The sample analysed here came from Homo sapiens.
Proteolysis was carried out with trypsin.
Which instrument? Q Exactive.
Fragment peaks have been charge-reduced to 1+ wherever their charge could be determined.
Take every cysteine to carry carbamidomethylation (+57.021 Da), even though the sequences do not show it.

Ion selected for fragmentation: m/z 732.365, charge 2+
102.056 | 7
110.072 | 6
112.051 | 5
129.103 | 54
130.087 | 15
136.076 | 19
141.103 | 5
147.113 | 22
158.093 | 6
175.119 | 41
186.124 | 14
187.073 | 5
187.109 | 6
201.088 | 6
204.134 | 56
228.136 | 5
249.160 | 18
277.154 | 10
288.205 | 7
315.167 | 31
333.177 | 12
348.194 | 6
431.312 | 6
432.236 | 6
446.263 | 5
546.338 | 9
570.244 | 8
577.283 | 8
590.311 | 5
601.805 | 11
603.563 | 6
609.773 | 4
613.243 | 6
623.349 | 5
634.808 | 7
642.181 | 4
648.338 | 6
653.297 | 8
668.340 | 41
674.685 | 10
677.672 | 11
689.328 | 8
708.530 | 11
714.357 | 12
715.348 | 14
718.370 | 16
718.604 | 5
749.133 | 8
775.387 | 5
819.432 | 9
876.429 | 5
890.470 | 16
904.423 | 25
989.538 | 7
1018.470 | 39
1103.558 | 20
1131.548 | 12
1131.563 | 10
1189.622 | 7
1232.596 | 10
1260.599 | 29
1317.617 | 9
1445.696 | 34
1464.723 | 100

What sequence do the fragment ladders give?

The neutral mass calculated from the precursor m/z 732.365 and charge 2+ is 1462.715 Da.

From a start of water plus a proton (19.018), the y ions read from the C-terminal end:
y1 147.113: +128.095 = K
y2 204.134: +57.021 = G
y3 333.177: +129.043 = E
y4 446.263: +113.086 = L/I
End of the y ladder to MH+: 1017.46 = unidentified residues

With a proton (1.007) as the starting point, the b ladder from the N-terminus reads:
b 432.236: +431.229 = unidentified residues
b 590.311: +158.075 = possibly A + S, or G + T (order not shown)
b 718.370: +128.059 = Q
b 775.387: +57.017 = G
b 904.423: +129.036 = E
b 1018.470: +114.047 = N
b 1131.548: +113.078 = L/I
b 1260.599: +129.051 = E
b 1317.617: +57.018 = G
Gap from the last b ion to MH+ - H2O: 128.10 = K

These singly charged ions give only part of the sequence: (431.229 Da)(158.075 Da)QGENLEGK. Each L may be isoleucine.

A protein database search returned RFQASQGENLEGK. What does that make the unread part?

Gap 431.229 -> RFQ (431.228)
Gap 158.075 -> AS (158.069)
Its calculated mass is 1462.716 Da, and the precursor gives 1462.715.

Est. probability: 0.99
Assigned peaks: 102.056 = E immonium, 129.103 = y1-H2O, 130.087 = y1-NH3, 147.113 = y1, 186.124 = y2-H2O, 187.109 = y2-NH3, 204.134 = y2, 315.167 = y3-H2O, 333.177 = y3, 432.236 = b3, 446.263 = y4, 590.311 = b5, 718.370 = b6, 775.387 = b7, 876.429 = a8, 904.423 = b8, 1018.470 = b9, 1103.558 = a10, 1131.548 = b10, 1232.596 = a11, 1260.599 = b11, 1317.617 = b12